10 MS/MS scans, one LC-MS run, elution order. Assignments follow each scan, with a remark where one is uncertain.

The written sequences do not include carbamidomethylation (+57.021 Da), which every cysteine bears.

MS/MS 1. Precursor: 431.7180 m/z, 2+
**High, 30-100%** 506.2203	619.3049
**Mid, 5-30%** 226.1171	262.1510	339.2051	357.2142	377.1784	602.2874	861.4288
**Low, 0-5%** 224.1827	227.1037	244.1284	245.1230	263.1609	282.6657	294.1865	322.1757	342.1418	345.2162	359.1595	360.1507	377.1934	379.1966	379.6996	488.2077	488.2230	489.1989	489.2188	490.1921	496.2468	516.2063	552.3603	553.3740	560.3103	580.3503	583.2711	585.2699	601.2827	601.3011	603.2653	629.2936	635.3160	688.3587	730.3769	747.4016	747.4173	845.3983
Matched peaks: b2-H2O = 226.1171, b2-NH3 = 227.1037, b2 = 244.1284, y2-NH3 = 245.1230, y2 = 262.1510, b3-H2O = 339.2051, b3 = 357.2142, y3-NH3 = 360.1507, y3 = 377.1784, y4-H2O = 488.2077, y4-NH3 = 489.1989, y4 = 506.2203, b5-H2O = 583.2711, b5 = 601.2827, y5 = 619.3049, y6-NH3 = 730.3769, y6 = 747.4016
Assignment: DKLEDSR, probability 0.85
Calculated mass: 861.4192 Da | Order not shown by the fragments: S6-R7

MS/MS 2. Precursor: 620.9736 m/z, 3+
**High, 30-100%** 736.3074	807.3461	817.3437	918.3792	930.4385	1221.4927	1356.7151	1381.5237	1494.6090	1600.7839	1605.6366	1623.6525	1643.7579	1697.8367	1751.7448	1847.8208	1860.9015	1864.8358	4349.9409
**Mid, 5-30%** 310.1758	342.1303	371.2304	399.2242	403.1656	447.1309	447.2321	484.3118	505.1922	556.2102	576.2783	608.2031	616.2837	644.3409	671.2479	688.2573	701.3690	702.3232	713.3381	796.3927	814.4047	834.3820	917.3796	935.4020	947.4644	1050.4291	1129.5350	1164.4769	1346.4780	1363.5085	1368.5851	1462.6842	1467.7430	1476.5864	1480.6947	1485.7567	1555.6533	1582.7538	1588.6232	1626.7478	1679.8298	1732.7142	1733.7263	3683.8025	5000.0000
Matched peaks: int. PDE = 342.1303, b4 = 505.1922, y8 = 796.3927, y13 = 1356.7151, y14-H2O = 1467.7430, y14 = 1485.7567, y15 = 1600.7839, b15 = 1643.7579, y16-H2O = 1679.8298, y16 = 1697.8367, parent = 1860.9015
Assignment: YPDEPLGHRPHGATDAK, probability 0.70

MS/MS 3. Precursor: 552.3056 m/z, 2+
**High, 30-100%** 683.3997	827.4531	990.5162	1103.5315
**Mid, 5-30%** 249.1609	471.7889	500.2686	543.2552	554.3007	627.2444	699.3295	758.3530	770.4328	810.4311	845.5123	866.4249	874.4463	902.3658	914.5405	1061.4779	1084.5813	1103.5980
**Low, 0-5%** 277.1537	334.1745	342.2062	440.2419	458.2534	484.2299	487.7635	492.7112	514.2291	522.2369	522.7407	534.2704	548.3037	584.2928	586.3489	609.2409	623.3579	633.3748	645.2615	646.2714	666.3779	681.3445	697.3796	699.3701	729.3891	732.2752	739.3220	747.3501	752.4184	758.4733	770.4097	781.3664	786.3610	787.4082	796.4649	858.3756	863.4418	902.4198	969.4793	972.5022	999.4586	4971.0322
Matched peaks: a2 = 249.1609, b2 = 277.1537, b3 = 334.1745, y5(2+) = 342.2062, int. PWR = 440.2419, y4 = 586.3489, y5-NH3 = 666.3779, y5 = 683.3997, y6-H2O = 752.4184, y6 = 770.4328, y7-NH3 = 810.4311, y7 = 827.4531, y8-H2O = 972.5022, y8 = 990.5162, parent = 1103.5980
Assignment: IYGSPWRPK, probability 0.95
Calculated mass: 1102.5924 Da | Order not shown by the fragments: W6-K9

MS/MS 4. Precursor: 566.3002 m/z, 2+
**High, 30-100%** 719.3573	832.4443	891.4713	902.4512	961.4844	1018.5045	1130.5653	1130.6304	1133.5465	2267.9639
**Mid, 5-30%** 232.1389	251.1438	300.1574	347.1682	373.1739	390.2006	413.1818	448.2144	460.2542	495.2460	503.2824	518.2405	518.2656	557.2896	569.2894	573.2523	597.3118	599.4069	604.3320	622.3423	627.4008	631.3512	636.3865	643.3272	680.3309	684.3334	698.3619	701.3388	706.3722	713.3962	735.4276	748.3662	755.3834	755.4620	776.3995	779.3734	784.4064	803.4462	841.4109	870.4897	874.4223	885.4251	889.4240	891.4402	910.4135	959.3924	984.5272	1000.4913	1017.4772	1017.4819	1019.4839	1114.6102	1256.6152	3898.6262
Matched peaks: b3 = 300.1574, y3-NH3 = 373.1739, y3 = 390.2006, y4 = 503.2824, parent-H2O(2+) = 557.2896, y5 = 604.3320, y6-H2O = 701.3388, y6 = 719.3573, y7 = 832.4443, y8 = 961.4844, y9-H2O = 1000.4913, y9 = 1018.5045
Assignment: IGEIDTLNEK, probability 0.98
Calculated mass: 1130.5819 Da | Order not shown by the fragments: N8-K10

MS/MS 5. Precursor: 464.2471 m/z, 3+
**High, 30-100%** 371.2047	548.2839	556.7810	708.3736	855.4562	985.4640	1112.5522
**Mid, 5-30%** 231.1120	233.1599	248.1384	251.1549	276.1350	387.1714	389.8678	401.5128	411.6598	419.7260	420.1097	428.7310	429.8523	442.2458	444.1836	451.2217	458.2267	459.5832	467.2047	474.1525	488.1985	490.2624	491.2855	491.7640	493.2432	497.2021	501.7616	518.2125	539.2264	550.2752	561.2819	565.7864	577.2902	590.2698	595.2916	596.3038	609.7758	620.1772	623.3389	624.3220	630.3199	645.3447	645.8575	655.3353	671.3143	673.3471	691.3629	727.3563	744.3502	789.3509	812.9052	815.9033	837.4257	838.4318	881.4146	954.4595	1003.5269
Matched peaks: a2 = 233.1599, y3 = 371.2047, y4 = 458.2267, y8-NH3(2+) = 493.2432, y8(2+) = 501.7616, y9-H2O(2+) = 556.7810, y9(2+) = 565.7864, y5-H2O = 577.2902, y5 = 595.2916, y6-NH3 = 691.3629, y6 = 708.3736, y7-H2O = 837.4257, y7-NH3 = 838.4318, y7 = 855.4562, y9-H2O = 1112.5522
Assignment: FIQFFLHSHSK, probability 0.98
Calculated mass: 1389.7194 Da | Order not shown by the fragments: F1-I2, H9-K11

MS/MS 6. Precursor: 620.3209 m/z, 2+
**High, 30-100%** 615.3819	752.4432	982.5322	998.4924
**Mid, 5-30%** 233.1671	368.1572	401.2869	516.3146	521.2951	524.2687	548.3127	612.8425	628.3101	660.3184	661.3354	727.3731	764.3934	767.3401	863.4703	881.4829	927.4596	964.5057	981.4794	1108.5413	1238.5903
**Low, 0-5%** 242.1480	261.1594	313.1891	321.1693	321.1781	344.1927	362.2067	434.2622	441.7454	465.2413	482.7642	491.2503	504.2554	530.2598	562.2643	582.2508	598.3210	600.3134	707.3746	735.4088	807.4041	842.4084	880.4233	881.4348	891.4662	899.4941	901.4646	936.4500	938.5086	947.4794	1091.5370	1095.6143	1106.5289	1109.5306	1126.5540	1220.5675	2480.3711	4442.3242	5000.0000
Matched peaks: b2 = 242.1480, b3 = 313.1891, y3 = 321.1781, y4 = 434.2622, y5 = 521.2951, y6 = 707.3746, y7 = 764.3934, b8-H2O = 901.4646, y8 = 927.4596, y9-NH3 = 981.4794, y9 = 998.4924, y10-H2O = 1108.5413, y10-NH3 = 1109.5306, y10 = 1126.5540
Assignment: LQAYGWSLSSK, probability 0.99
Calculated mass: 1238.6295 Da | Order not shown by the fragments: S9-K11

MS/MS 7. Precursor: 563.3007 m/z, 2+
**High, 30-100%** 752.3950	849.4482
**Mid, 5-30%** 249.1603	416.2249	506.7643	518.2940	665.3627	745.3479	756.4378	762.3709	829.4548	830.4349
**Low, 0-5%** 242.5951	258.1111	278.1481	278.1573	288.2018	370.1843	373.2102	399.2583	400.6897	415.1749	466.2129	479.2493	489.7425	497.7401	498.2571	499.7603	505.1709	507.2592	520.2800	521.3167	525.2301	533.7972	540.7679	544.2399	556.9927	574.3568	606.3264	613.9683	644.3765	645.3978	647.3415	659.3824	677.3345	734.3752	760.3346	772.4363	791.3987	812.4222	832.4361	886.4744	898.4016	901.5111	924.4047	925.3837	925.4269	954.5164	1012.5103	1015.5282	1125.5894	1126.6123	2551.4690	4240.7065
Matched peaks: a2 = 249.1603, y2 = 288.2018, y7-H2O(2+) = 416.2249, y8(2+) = 506.7643, y4 = 518.2940, y5 = 665.3627, y6 = 752.3950, y7 = 849.4482, y8 = 1012.5103, parent = 1125.5894
Assignment: IYPSFTEIR, probability 0.98
Calculated mass: 1124.5866 Da | Order not shown by the fragments: T6-E7, I8-R9

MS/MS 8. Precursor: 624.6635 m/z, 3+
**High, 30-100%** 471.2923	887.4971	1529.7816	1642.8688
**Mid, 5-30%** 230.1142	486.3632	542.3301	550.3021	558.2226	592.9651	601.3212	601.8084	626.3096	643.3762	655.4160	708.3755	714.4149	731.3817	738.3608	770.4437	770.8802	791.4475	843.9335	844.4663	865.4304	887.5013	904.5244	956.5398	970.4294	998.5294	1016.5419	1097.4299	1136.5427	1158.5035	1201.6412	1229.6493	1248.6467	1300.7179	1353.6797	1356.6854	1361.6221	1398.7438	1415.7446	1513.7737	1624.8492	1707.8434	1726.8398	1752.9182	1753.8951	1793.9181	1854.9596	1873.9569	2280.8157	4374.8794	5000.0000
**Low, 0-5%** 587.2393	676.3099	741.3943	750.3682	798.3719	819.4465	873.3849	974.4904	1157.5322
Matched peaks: b2 = 230.1142, y4 = 486.3632, y10(2+) = 601.3212, y12(2+) = 708.3755, b14-NH3(2+) = 798.3719, y10 = 1201.6412, y11 = 1300.7179, y12 = 1415.7446, y13 = 1529.7816, y14-H2O = 1624.8492, y14 = 1642.8688, b15-H2O = 1707.8434, y15-H2O = 1752.9182, y15-NH3 = 1753.8951
Assignment: TQLNDVEAERDDLLIK, probability 0.90
Calculated mass: 1870.9636 Da | Order not shown by the fragments: T1-Q2, E7-D12, L13-K16
Looks chimeric with: VMEPFTAPNLK (2+, m/z 623.83): y4 = 471.2923, y5 = 542.3301, y6 = 643.3762, y8 = 887.5013, y9 = 1016.5419

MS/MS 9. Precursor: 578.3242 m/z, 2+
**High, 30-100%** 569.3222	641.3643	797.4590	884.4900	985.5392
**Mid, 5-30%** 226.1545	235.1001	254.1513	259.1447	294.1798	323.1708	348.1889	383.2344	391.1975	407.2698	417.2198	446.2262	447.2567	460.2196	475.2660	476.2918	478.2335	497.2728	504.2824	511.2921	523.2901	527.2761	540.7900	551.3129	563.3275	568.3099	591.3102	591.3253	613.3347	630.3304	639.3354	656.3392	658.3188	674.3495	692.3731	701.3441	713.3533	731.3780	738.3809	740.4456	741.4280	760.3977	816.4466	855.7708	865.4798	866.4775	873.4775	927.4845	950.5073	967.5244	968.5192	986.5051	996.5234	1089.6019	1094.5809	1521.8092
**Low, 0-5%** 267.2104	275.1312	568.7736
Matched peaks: b3-H2O = 254.1513, y2 = 294.1798, int. GVAY = 391.1975, y3 = 407.2698, b6-H2O = 497.2728, b7-H2O = 568.3099, parent-H2O(2+) = 569.3222, y5 = 641.3643, b8-H2O = 731.3780, y6 = 740.4456, y7 = 797.4590, y8-H2O = 866.4775, y8 = 884.4900, y9-H2O = 967.5244, y9-NH3 = 968.5192, y9 = 985.5392
Assignment: GLTSGVAYLFK, probability 0.99
Calculated mass: 1154.6336 Da | Order not shown by the fragments: G1-L2, A7-Y8, F10-K11

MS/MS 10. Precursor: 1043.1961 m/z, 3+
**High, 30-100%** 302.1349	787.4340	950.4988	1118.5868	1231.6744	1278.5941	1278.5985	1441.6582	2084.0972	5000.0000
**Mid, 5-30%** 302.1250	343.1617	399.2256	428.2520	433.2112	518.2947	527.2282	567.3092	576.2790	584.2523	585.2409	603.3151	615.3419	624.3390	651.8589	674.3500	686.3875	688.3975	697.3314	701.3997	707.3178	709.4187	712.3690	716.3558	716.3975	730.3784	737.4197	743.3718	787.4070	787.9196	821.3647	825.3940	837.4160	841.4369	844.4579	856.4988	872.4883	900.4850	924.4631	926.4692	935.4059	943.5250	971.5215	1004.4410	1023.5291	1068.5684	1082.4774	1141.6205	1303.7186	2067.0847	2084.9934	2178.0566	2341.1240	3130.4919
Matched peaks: b4 = 433.2112, b6 = 603.3151, a7 = 688.3975, b7 = 716.3975, b8 = 787.4340, b9 = 950.4988, y19 = 2178.0566, y20 = 2341.1240
Assignment: FDGILGLAYPSIAVDGVFPVFNNMWEQK, probability 0.60

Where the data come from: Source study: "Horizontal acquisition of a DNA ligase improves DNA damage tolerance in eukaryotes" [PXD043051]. The sample derives from Adineta vaga. Recorded for this sample: material: whole animal soluble protein extract. Protease used: trypsin. The spectra were recorded on timsTOF Pro.